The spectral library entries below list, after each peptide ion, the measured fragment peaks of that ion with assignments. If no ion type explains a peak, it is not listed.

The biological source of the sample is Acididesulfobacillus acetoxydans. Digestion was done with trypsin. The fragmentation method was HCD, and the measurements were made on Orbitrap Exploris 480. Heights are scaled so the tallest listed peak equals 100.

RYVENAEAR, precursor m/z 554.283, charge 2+
157.11 14 y1-H2O
175.12 30 y1
246.16 81 y2
545.77 100 precursor-NH3^2
560.27 19 y5
834.41 15 a7
862.41 79 b7
933.44 12 b8
951.45 31 y8
Probability: 95%

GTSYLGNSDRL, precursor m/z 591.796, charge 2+
136.08 18 imm. Y
228.10 13 b3-H2O
379.20 24 y7-NH3^2
604.31 30 y5
661.33 100 y6
774.41 59 y7
937.49 13 y8
1024.52 14 y9
Probability: 99%

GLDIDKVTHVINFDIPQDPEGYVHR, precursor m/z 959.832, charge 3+
110.07 14 imm. H
120.08 11 imm. F
136.08 14 imm. Y
143.12 10 a2
171.11 7 b2
175.12 9 y1
201.13 6 int VT
226.12 9 int PQ
286.14 20 b3
341.15 24 int PQD
411.24 9 y3
429.22 7 y7^2
429.72 8 y7^2 13C
539.80 20 b10^2
599.29 58 y10^2
631.33 12 y5
653.37 12 b12^2
741.42 7 b7
775.91 8 b14-NH3^2
776.41 9 b14-NH3^2 13C
784.42 59 b14^2
784.91 100 b14^2 13C
832.45 8 b15-NH3^2
857.43 83 y7
972.46 20 y8
1078.59 16 b10
1180.55 8 y10-NH3
1197.57 87 y10
1198.57 88 y10 13C
1680.90 14 b15
1681.91 16 b15 13C
Probability: 99%

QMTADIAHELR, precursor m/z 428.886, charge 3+
101.07 28 a1
102.06 63 imm. E
110.07 84 imm. H
175.12 86 y1
277.66 66 y4^2
288.12 42 int TAD
288.20 34 y2
313.18 35 y5^2
369.72 39 y6^2
417.25 55 y3
422.88 59 precursor-H2O^3
427.23 64 y7^2
462.75 62 y8^2
513.28 68 y9^2
529.21 67 b5-H2O
554.31 98 y4
625.35 100 y5
738.43 38 y6
853.46 47 y7
Probability: 99%

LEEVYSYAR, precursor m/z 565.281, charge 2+
102.06 6 imm. E
136.08 18 imm. Y
175.12 13 y1
215.14 70 a2
229.13 3 y2-NH3
243.13 57 b2
246.16 6 y2
259.09 6 int EE
358.16 4 int EEV
372.18 31 b3
409.22 9 y3
471.25 3 b4
496.25 35 y4
659.32 88 y5
758.39 44 y6
869.43 8 y7-H2O
870.41 5 y7-NH3
887.42 100 y7
998.45 6 y8-H2O
1016.47 29 y8
Probability: 99%